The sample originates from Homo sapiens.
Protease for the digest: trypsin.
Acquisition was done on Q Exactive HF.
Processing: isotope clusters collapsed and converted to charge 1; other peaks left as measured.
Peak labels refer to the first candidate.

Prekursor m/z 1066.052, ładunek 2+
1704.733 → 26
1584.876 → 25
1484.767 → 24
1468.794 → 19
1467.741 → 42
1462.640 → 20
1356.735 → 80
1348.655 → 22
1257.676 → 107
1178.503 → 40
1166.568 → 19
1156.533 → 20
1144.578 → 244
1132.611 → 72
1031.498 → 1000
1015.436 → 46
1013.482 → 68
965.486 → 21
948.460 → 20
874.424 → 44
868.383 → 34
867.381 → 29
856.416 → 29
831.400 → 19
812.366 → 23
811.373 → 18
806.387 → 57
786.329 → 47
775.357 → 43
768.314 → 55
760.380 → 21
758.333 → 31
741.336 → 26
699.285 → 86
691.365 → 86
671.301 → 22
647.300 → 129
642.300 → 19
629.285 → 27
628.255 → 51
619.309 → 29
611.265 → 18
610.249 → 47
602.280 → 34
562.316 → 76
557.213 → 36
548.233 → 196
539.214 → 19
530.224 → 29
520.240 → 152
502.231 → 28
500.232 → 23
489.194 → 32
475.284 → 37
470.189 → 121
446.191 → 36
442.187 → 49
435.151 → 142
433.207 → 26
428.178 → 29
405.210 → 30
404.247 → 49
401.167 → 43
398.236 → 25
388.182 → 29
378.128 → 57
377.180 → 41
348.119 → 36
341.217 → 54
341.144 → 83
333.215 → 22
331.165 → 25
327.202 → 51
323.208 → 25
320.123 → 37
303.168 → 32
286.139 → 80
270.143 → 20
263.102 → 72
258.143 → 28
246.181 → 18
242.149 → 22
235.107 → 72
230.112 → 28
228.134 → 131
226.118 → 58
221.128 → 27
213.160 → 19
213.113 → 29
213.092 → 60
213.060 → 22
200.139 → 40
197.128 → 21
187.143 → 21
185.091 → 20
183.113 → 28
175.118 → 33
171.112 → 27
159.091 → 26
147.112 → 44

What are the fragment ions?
[(1031.50, "y10"), (1144.58, "y11"), (548.23, "b5"), (520.24, "a5"), (435.15, "b4"), (228.13, "int. VQ"), (647.30, "b6"), (470.19, "int. PQDE"), (1257.68, "y12"), (691.37, "y7"), (341.14, "int. PQD"), (286.14, "int. DGL"), (1356.74, "y13"), (562.32, "y6"), (235.11, "a2"), (263.10, "b2"), (1013.48, "y10-18"), (226.12, "int. PQ"), (806.39, "y8"), (378.13, "b3"), (341.22, "int. LVQ"), (327.20, "int. VQV"), (628.26, "int. PQDESA"), (404.25, "y4"), (147.11, "y1"), (874.42, "b8"), (775.36, "b7"), (1467.74, "y14-17"), (200.14, "int. VQ-28"), (320.12, "int. FDG"), (475.28, "y5"), (758.33, "b7-17"), (619.31, "a6"), (530.22, "b5-18"), (856.42, "b8-18"), (258.14, "int. ASV"), (230.11, "int. SAA"), (629.29, "b6-18"), (171.11, "int. GL"), (433.21, "int. FDGL"), (398.24, "int. GLVQ"), (1484.77, "y14"), (333.22, "y3"), (213.16, "int. LV"), (246.18, "y2")]

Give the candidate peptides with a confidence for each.
1. DFDGLVQVIIPQDESAASVK 99%

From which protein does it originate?
Aspartate--tRNA ligase, mitochondrial (DARS2, Q6PI48), residues 85 to 104.

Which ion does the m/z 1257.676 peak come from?
At m/z 1257.676 the ion is y12, which denotes the last 12 residues (IIPQDESAASVK), charge 1+.

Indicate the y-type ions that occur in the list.
y1, y2, y3, y4, y5, y6, y7, y8, y10, y11, y12, y13 and y14.

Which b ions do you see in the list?
b2, b3, b4, b5, b6, b7 and b8.